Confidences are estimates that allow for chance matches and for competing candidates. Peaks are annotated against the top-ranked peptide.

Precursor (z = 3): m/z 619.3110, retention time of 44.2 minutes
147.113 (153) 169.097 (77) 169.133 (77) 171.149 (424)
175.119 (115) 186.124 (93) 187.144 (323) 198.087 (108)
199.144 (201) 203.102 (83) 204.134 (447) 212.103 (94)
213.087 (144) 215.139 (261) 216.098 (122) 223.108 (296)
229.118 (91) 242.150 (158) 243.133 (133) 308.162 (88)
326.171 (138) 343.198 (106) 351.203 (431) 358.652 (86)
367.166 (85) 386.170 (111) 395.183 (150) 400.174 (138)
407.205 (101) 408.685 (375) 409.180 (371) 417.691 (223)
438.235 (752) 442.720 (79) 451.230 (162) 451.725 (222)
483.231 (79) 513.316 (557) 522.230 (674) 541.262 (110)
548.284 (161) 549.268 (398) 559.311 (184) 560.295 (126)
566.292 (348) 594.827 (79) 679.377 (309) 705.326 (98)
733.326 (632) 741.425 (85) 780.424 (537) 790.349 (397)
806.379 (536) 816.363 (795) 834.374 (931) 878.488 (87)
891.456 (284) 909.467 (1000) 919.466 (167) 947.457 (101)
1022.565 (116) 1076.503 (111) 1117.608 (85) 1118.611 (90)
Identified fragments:
147.113: y1 +K
204.134: y2 +G
351.203: y3 +F
438.235: y4 +S
566.292: y5 +Q
679.377: y6 +L
780.424: y7 +T
909.467: y8 +E
407.205: b3 +SYR
522.230: b4 +D
733.326: b6 +PN
367.166: b6++
834.374: b7 +T
417.691: b7++
947.457: b8 +I
1076.503: b9 +E
186.124: y2-H2O
548.284: y5-H2O
549.268: y5-NH3
891.456: y8-H2O
358.652: b6-NH3++
816.363: b7-H2O
408.685: b7-H2O++
409.180: b7-NH3++
223.108: a2
705.326: a6
806.379: a7
919.466: a8
187.144: int(TI-CO)
198.087: int(NT-H2O)
212.103: int(PN)
213.087: int(DP)
215.139: int(TI)
216.098: int(NT)
242.150: int(LQ)
243.133: int(IE)
343.198: int(TLQ)
483.231: int(RDPN)
Suggested sequence: SYRDPNTIETLQSFGK
ID confidence: 99%
Other possibilities: nothing close
Mods: none
Chemical formula: C81H126N22O28
Calculated mass: 1854.9112 Da
Precursor error: -0.0 ppm
Intensity explained: 75%
Backbone bonds with an ion: 12 of 15
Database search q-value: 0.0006
Protein match: Presequence protease, mitochondrial (PITRM1, Q5JRX3)
Taxon: Homo sapiens
Peptide ends: one end was not made by the enzyme

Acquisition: Species sampled: Homo sapiens. Enzyme: trypsin. The instrument in this experiment was Q Exactive HF; ions were fragmented by HCD.